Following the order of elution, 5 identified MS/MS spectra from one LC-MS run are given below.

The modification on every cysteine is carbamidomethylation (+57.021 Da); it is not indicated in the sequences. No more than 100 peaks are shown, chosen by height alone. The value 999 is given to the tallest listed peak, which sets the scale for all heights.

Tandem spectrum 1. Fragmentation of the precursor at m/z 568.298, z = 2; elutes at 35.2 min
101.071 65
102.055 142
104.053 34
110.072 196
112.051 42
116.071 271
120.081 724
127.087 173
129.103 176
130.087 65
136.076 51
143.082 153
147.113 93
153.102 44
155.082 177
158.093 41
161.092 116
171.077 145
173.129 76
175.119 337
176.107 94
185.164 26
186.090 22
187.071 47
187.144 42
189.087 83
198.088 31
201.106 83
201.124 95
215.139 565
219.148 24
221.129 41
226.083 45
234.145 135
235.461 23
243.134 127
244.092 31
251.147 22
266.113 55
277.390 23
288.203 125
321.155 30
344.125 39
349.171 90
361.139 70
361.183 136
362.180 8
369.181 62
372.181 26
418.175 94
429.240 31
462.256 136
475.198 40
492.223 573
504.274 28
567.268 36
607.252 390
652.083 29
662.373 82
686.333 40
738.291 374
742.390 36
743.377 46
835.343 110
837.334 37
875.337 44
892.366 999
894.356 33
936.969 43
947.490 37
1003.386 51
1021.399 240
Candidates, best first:
#1 STDGITVLDSK [highly likely]
Fragment ions: [(147.113, "y1"), (234.145, "y2"), (349.171, "y3"), (462.256, "y4"), (662.373, "y6"), (189.087, "b2"), (361.139, "b4"), (129.103, "y1-H2O"), (130.087, "y1-NH3"), (171.077, "b2-H2O"), (161.092, "a2")]
Probably mixed in: IEGPMDMGER, charge 2, m/z 567.75; its peaks: y1 175.119, b2 243.134, y3 361.183, y4 492.223, y5 607.252, y6 738.291, y7 835.343, y8 892.366

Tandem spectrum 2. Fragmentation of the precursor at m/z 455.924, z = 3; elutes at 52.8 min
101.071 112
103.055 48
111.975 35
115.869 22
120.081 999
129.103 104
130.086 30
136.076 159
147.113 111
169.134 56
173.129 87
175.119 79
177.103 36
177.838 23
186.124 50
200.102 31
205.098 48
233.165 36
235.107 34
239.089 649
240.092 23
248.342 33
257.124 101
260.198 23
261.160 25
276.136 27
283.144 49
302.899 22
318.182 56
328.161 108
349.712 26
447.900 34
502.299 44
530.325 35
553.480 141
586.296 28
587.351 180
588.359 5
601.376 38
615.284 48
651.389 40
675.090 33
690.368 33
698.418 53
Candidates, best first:
#1 LFGAVSGFGAQAIK [highly likely]
Fragment ions: [(147.113, "y1"), (260.198, "y2"), (530.325, "y5"), (587.351, "y6"), (261.160, "b2"), (318.182, "b3"), (129.103, "y1-H2O"), (130.086, "y1-NH3"), (233.165, "a2"), (257.124, "internal GAQ"), (276.136, "internal FGA"), (328.161, "internal GAQA"), (101.071, "immonium Q"), (120.081, "immonium F"), (588.359, "y6 iso1")]

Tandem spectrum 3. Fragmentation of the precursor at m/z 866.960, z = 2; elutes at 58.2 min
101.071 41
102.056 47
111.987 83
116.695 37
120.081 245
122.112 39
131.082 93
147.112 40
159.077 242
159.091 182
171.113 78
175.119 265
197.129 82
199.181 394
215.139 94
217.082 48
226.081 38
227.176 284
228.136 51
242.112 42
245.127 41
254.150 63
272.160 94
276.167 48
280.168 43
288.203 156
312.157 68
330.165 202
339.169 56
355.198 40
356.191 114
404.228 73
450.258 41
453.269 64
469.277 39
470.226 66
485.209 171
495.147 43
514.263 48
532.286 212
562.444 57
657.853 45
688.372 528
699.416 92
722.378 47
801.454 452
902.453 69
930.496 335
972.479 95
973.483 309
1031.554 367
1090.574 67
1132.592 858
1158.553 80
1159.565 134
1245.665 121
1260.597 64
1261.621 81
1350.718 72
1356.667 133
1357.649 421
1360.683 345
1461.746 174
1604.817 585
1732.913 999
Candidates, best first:
#1 SALTDLTTELGVQQTR [almost certain]
Fragment ions: [(175.119, "y1"), (276.167, "y2"), (404.228, "y3"), (532.286, "y4"), (688.372, "y6"), (801.454, "y7"), (930.496, "y8"), (1031.554, "y9"), (1132.592, "y10"), (1245.665, "y11"), (1360.683, "y12"), (1461.746, "y13"), (159.077, "b2"), (272.160, "b3"), (514.263, "y4-H2O"), (722.378, "y13-H2O^2+"), (254.150, "b3-H2O"), (355.198, "b4-H2O"), (470.226, "b5-H2O"), (131.082, "a2"), (1732.913, "precursor"), (171.113, "internal LG"), (197.129, "internal LT-H2O"), (215.139, "internal LT"), (217.082, "internal TD"), (228.136, "internal VQ"), (312.157, "internal LTD-H2O"), (330.165, "internal LTD"), (356.191, "internal VQQ"), (101.071, "immonium Q"), (102.056, "immonium E")]

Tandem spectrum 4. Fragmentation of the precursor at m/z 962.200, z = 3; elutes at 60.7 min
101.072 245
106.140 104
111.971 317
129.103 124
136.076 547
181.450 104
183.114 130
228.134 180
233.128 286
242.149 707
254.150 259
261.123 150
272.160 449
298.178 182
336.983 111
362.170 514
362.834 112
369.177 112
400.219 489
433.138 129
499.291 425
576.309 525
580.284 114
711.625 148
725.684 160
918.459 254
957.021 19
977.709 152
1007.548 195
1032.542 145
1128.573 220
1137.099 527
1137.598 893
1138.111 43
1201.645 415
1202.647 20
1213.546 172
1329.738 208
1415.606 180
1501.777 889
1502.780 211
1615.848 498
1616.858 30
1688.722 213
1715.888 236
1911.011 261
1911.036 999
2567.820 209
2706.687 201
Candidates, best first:
#1 SAIQVLPYTPVTIGDKGLLVQDSSGAVR [highly likely]
Fragment ions: [(576.309, "y6"), (918.459, "y9"), (1201.645, "y12"), (1329.738, "y13"), (1501.777, "y15"), (1715.888, "y17"), (1137.099, "y22^2+"), (272.160, "b3"), (400.219, "b4"), (499.291, "b5"), (1128.573, "y22-NH3^2+"), (254.150, "b3-H2O"), (228.134, "internal GAV"), (362.170, "internal PYT"), (101.072, "immonium Q"), (136.076, "immonium Y"), (1137.598, "y22^2+ iso1"), (1202.647, "y12 iso1"), (1502.780, "y15 iso1")]

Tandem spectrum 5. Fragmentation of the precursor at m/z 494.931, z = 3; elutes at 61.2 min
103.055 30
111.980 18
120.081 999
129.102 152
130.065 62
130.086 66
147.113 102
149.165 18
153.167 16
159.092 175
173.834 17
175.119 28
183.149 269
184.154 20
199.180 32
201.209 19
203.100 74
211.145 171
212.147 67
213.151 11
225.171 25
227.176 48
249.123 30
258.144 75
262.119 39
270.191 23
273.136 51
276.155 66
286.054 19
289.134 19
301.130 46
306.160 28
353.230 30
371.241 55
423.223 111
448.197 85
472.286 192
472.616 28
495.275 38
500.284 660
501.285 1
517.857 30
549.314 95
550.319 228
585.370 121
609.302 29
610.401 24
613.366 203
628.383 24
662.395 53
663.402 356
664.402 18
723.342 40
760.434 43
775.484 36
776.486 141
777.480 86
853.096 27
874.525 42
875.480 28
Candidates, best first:
#1 RLTEIFNWFEK [almost certain]
Fragment ions: [(147.113, "y1"), (276.155, "y2"), (423.223, "y3"), (609.302, "y4"), (723.342, "y5"), (270.191, "b2"), (371.241, "b3"), (500.284, "b4"), (613.366, "b5"), (760.434, "b6"), (129.102, "y1-H2O"), (130.086, "y1-NH3"), (258.144, "y2-H2O"), (353.230, "b3-H2O"), (472.286, "a4"), (585.370, "a5"), (262.119, "internal FN"), (273.136, "internal NW-CO"), (301.130, "internal NW"), (448.197, "internal FNW"), (120.081, "immonium F"), (159.092, "immonium W"), (501.285, "b4 iso1")]

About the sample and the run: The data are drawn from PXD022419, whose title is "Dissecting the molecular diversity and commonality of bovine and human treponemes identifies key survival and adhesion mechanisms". Conditions of this sample: organism: Treponema pedis; material: cell pellet. Digestion enzyme: trypsin. Measurements were performed with Q Exactive as the instrument.